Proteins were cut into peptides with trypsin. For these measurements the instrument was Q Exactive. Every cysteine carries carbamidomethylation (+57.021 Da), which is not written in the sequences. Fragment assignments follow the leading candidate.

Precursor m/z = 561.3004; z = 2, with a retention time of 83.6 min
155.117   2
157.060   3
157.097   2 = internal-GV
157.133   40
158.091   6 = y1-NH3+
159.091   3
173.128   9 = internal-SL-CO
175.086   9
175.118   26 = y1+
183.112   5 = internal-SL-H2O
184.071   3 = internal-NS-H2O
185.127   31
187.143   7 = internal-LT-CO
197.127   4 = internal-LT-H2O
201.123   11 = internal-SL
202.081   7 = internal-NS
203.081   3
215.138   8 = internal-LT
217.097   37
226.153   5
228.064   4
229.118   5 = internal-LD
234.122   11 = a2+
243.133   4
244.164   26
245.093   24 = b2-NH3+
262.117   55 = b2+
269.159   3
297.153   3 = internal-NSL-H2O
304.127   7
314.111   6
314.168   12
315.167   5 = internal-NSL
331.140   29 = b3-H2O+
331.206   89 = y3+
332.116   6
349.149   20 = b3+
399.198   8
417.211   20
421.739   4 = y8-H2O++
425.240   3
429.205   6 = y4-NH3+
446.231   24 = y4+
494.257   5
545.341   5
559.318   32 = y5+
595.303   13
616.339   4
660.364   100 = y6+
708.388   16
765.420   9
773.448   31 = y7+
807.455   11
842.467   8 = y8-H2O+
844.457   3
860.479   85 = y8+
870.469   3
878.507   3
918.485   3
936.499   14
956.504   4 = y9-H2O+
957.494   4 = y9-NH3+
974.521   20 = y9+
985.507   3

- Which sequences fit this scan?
  FNSLTLDGVR 99%

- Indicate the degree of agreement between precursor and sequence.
  Computed m/z 561.3011, giving -1.3 ppm error.